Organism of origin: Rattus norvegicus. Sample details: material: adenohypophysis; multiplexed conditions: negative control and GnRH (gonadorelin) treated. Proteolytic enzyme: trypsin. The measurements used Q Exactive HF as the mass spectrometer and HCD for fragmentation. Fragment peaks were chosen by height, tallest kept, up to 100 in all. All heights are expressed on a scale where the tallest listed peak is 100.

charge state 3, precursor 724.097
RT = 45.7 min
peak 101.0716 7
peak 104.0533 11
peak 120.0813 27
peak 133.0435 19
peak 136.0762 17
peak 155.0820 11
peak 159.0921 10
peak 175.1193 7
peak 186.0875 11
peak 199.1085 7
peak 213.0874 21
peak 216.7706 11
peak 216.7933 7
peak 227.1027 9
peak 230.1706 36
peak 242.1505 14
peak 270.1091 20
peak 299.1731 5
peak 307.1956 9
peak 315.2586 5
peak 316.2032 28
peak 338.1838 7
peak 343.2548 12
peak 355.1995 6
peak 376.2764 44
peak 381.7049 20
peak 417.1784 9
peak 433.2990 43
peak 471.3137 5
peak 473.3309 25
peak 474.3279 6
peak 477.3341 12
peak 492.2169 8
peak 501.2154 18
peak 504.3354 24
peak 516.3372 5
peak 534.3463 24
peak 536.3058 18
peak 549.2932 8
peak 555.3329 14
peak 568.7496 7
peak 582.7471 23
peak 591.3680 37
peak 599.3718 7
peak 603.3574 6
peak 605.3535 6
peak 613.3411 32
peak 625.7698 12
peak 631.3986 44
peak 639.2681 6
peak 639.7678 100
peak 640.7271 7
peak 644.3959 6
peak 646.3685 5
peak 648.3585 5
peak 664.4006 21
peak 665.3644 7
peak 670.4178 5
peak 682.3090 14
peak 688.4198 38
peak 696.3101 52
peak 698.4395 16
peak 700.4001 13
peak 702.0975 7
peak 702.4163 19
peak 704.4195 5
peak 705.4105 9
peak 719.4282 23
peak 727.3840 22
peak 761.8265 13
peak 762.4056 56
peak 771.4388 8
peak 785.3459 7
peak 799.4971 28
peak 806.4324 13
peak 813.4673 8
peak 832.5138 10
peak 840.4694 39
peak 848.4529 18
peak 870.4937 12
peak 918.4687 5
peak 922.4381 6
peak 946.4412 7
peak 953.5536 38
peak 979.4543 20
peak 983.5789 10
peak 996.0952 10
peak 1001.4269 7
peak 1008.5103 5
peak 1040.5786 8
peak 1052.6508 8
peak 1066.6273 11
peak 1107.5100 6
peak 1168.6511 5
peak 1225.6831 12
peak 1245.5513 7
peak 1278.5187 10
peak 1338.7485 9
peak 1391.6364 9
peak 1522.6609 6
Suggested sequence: [TMT6plex]-LQQVN[Deamidated]GLGQGLIQSAGK[TMT6plex]
Posterior probability: 0.99
Intensity explained: 21%
Backbone bonds with an ion: 15 of 16
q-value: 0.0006
From protein: Microtubule-actin cross-linking factor 1 (Macf1, D3ZHV2)
Taxon: Rattus norvegicus
Observed mass: 2169.269 Da
Residues whose order the peaks leave open: G8-Q9
Peaks accounted for:
| m/z | ion |
|---|---|
| 101.0716 | Imm-Q |
| 230.1706 | cleaved tag |
| 315.2586 | a1 |
| 343.2548 | b1 |
| 376.2764 | y1 |
| 433.2990 | y2 |
| 471.3137 | b2 |
| 504.3354 | y3 |
| 591.3680 | y4 |
| 599.3718 | b3 |
| 698.4395 | b4 |
| 719.4282 | y5 |
| 813.4673 | b5 |
| 832.5138 | y6 |
| 870.4937 | b6 |
| 983.5789 | b7 |
| 1168.6511 | b9 |
| 1225.6831 | b10 |
| 1338.7485 | b11 |